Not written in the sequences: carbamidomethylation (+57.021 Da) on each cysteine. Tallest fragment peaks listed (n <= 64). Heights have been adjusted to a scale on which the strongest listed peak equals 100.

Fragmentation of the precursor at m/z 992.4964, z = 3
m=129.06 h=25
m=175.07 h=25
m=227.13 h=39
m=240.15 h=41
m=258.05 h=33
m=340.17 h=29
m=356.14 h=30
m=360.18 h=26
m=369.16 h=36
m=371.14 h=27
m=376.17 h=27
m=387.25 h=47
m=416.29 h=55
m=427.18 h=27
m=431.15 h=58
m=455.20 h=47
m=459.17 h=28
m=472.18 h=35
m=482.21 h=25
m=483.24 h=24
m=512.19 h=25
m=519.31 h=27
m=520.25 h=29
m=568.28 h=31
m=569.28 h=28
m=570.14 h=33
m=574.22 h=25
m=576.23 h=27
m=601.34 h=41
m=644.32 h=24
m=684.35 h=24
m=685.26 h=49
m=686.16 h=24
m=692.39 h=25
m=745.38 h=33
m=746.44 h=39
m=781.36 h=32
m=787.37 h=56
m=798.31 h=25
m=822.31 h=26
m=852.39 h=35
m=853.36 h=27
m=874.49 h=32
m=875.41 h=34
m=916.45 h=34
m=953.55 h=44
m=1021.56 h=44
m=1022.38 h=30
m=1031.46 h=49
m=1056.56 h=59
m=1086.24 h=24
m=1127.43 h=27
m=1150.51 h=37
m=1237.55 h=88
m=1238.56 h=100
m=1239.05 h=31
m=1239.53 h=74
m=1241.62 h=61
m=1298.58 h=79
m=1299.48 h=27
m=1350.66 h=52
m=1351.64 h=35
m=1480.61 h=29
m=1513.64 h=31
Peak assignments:
175.07  y1
416.29  y3
644.32  y5
745.38  y6
874.49  y7
1021.56  y8
1150.51  y9
576.23  y9^2
1237.55  y10
1350.66  y11
1238.56  y21^2
258.05  b2
387.25  b3
685.26  b12^2
240.15  b2-H2O
369.16  b3-H2O
482.21  b4-H2O
822.31  b7-NH3
1022.38  y8 iso1
1351.64  y11 iso1
Best match: EKELPELDDDLAQEISEFETIDKLR
Chance of being right: 99%
Modifications: none
Molecular formula: C129H207N31O49
Bonds covered: 13 of 24
From protein: Trigger factor (tig, Q118P4)
Position in protein: 257-281
Taxon: Trichodesmium erythraeum
Order not fixed by the main ion series: E1-K2, P5-A12, Q13-E14, I21-D22, K23-L24

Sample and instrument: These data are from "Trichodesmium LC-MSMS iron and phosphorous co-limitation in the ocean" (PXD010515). Biological source: Trichodesmium erythraeum IMS101. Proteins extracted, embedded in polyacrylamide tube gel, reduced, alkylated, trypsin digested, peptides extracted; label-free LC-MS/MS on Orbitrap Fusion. Recorded for this sample: strain: IMS101. Enzyme: trypsin. Mass spectrometer: Orbitrap Fusion. Expect fragment mass errors of up to 0.5 m/z.